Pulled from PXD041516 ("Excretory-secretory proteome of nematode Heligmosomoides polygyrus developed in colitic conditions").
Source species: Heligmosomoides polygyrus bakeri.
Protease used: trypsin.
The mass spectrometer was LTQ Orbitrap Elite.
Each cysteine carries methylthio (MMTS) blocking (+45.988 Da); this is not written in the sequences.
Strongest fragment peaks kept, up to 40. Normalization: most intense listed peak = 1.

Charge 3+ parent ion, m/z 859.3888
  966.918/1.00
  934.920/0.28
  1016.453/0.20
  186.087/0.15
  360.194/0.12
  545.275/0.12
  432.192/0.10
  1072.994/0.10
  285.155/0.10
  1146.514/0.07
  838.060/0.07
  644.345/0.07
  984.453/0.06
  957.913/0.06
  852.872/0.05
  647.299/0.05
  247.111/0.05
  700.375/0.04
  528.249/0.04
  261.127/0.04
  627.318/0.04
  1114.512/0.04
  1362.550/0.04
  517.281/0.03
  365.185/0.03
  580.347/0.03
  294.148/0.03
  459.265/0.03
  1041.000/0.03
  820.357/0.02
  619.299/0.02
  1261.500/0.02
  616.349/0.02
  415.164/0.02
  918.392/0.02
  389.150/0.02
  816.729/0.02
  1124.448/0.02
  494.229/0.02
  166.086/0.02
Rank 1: ANVM[+15.9949]LVPMGATITHDDEAAEEAM[+15.9949]K
Conf.: 0.90
Formula: C106H174N28O40S3; Calculated mass: 2575.1604 Da; Explained intensity: 94%; Cleavages seen: 13 of 23; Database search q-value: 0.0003; Species: Heligmosomoides polygyrus; Order not fixed by the main ion series: A1-N2, G9-I12, D15-E20, M23-K24
Fragment ions: 294.15 = y2+; 365.19 = y3+; 494.23 = y4+; 1124.45 = y10+; 1261.50 = y11+; 1362.55 = y12+; 852.87 = y16++; 918.39 = y17++; 966.92 = y18++; 1016.45 = y19++; 1072.99 = y20++; 1146.51 = y21++; 186.09 = b2+; 285.16 = b3+; 432.19 = b4+; 545.28 = b5+; 644.35 = b6+; 934.92 = y18-CH4SO++; 957.91 = y18-H2O++; 984.45 = y19-CH4SO++; 1041.00 = y20-CH4SO++; 1114.51 = y21-CH4SO++; 415.16 = b4-NH3+; 528.25 = b5-NH3+; 580.35 = b6-CH4SO+; 627.32 = b6-NH3+; 517.28 = a5+; 616.35 = a6+; 838.06 = precursor-CH4SO+++; 247.11 = internal VM[+15.9949]; 261.13 = internal M[+15.9949]L; 360.19 = internal VM[+15.9949]L; 459.27 = internal VM[+15.9949]LV